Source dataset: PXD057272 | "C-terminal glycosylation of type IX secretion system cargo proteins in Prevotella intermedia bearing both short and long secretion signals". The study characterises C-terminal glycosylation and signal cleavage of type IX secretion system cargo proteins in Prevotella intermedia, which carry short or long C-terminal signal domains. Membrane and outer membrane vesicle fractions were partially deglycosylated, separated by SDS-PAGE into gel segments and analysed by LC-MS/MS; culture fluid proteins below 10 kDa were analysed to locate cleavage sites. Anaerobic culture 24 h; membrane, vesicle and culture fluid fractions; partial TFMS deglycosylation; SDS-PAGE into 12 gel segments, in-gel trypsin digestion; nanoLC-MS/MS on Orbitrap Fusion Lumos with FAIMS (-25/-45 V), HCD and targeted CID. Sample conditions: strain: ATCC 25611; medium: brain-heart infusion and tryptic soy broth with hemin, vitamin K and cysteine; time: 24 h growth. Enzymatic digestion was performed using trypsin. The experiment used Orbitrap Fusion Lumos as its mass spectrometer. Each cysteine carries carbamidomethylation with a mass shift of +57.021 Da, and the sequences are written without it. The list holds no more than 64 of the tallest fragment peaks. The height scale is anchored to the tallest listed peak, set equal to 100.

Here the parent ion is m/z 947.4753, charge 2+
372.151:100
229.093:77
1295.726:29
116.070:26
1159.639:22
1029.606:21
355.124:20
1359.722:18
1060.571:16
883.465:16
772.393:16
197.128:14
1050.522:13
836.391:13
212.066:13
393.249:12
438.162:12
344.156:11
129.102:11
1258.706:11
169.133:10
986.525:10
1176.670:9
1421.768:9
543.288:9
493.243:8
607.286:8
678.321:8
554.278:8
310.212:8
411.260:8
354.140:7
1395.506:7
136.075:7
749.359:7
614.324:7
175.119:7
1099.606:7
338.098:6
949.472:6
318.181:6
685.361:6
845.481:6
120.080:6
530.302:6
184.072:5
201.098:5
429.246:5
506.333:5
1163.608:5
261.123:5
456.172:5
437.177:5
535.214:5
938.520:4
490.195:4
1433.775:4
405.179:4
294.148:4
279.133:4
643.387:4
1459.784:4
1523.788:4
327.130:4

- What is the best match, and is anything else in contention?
  * NNEYPLITISAANAQM[+15.9949]K (prob. 99%)

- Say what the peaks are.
  y1-H2O 129.102
immonium Y 136.075
a2 201.098
b2-NH3 212.066
b2 229.093
y2 294.148
internal SAAN 344.156
y3-NH3 405.179
y4-CH4SO 429.246
y4 493.243
y5-CH4SO 543.288
y5 607.286
y6-CH4SO 614.324
y6 678.321
y7-CH4SO 685.361
y7 749.359
y8-CH4SO 772.393
y8 836.391
y9 949.472
y10-CH4SO 986.525
y10 1050.522
y11-CH4SO 1099.606
y11 1163.608
Probably co-isolated: QADGTYVVNTTTLAANVR/2 at m/z 947.49, with y1 175.119, b4 372.151, y5 530.302, y6 643.387, y8 845.481, y10 1060.571, y11 1159.639, y12 1258.706, y13 1421.768